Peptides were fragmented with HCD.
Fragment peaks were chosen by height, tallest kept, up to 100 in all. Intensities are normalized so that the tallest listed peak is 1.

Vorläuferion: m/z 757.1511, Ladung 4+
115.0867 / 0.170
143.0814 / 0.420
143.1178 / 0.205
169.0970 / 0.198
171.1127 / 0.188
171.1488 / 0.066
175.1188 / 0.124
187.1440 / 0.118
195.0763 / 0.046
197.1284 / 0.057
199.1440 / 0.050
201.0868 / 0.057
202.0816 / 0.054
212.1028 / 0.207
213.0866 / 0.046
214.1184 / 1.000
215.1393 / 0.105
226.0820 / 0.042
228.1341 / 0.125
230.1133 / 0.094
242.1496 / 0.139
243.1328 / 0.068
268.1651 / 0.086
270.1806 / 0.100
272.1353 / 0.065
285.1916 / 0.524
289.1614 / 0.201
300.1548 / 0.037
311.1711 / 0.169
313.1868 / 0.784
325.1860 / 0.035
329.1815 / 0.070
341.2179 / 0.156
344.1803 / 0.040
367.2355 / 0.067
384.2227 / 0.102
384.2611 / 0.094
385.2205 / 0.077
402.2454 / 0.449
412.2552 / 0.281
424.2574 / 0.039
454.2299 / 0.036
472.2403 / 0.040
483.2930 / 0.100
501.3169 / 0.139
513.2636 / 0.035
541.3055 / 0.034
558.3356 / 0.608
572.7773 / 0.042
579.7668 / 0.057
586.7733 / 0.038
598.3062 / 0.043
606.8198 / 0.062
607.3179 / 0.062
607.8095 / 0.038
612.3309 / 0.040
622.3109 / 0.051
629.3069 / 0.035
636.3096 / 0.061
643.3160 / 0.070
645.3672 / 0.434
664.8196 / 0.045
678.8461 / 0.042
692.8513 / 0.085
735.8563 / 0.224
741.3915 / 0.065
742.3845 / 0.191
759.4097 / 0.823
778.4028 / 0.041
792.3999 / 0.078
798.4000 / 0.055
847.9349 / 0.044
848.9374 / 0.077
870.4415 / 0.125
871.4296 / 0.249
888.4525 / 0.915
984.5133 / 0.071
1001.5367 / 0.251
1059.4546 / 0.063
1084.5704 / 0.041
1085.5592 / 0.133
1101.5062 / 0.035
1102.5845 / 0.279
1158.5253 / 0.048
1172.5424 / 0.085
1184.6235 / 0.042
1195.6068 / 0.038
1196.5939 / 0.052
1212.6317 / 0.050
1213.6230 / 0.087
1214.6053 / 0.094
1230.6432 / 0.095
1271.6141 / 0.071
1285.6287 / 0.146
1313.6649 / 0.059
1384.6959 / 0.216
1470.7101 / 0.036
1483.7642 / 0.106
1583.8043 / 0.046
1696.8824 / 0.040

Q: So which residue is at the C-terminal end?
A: Arginine [R].

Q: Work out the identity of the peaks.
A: 115.09 [a_2], 143.08 [b_2], 143.12 [int(AV-CO)], 171.11 [int(AV)], 171.15 [int(VV-CO)], 175.12 [y_1], 187.14 [int(TL-CO)], 197.13 [int(TL-H2O)], 199.14 [int(VV)], 201.09 [int(AE)], 202.08 [int(NS)], 212.10 [int(QT-H2O)], 214.12 [b_3], 215.14 [int(TL)], 228.13 [int(VQ)], 230.11 [int(QT)], 242.15 [int(AAV)], 243.13 [int(EL)], 270.18 [int(AVV)], 272.14 [y_2-NH3], 285.19 [a_4], 289.16 [y_2], 300.15 [int(VAE)], 311.17 [int(VQT-H2O)], 313.19 [b_4], 329.18 [int(VQT)], 341.22 [int(LVQ)], 344.18 [int(TEL)], 384.22 [int(GVLN)], 384.26 [a_5], 385.22 [y_3-NH3], 402.25 [y_3], 412.26 [b_5], 472.24 [int(QTLE)], 483.29 [b_6], 501.32 [y_4], 541.31 [y_5-NH3], 558.34 [y_5], 606.82 [y_11-H2O++], 607.32 [y_11-NH3++], 612.33 [b_7], 645.37 [y_6], 735.86 [b_14++], 742.38 [y_7-NH3], 759.41 [y_7], 792.40 [b_15++], 848.94 [b_16++], 870.44 [y_8-H2O], 871.43 [y_8-NH3], 888.45 [y_8], 984.51 [y_9-NH3], 1001.54 [y_9], 1084.57 [y_10-H2O], 1085.56 [y_10-NH3], 1102.58 [y_10], 1212.63 [y_11-H2O], 1213.62 [y_11-NH3], 1230.64 [y_11], 1470.71 [b_14], 1696.88 [b_16]

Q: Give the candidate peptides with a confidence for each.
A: AAAVVAEEDTELRDLLVQTLENSGVLNR
Probability: 99%